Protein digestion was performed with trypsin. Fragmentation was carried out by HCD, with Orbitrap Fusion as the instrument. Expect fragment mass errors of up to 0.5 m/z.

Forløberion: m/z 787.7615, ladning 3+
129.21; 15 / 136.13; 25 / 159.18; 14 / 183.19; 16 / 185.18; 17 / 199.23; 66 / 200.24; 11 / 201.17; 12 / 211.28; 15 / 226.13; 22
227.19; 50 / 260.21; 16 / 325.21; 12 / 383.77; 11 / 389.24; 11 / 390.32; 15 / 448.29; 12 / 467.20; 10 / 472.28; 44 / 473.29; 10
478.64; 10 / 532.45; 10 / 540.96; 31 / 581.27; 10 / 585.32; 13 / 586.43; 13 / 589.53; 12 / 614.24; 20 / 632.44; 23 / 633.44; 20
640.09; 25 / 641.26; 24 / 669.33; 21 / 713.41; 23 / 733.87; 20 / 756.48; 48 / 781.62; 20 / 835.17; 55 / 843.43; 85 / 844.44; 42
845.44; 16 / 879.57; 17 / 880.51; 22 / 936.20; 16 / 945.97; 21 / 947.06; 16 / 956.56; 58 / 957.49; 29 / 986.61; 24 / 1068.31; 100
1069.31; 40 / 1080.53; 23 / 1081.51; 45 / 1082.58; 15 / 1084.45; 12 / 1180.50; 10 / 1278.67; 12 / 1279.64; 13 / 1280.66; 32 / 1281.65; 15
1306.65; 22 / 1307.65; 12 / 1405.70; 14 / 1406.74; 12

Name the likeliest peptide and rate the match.
LIYTSDPKYPGAVLSGNLPDLK
Chance of being right: 0.99

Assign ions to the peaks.
136.13 is immonium Y, 199.23 is a2, 227.19 is b2, 260.21 is y2, 390.32 is b3, 472.28 is y4, 585.32 is y5, 713.41 is y14-H2O 2+, 756.48 is y7, 835.17 is y16 2+, 843.43 is y8, 844.44 is y8 13C, 936.20 is y18 2+, 945.97 is b18 2+, 956.56 is y9, 957.49 is y9 13C, 986.61 is y19 2+, 1068.31 is y20 2+, 1081.51 is b9, 1082.58 is b9 13C, 1280.66 is y13, 1281.65 is y13 13C, 1306.65 is b12, 1307.65 is b12 13C, 1405.70 is b13, 1406.74 is b13 13C

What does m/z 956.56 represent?
m/z 956.56, ion y9, the last 9 residues (LSGNLPDLK), charge 1+.

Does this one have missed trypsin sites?
The enzyme failed to cut after K8, giving a count of 1.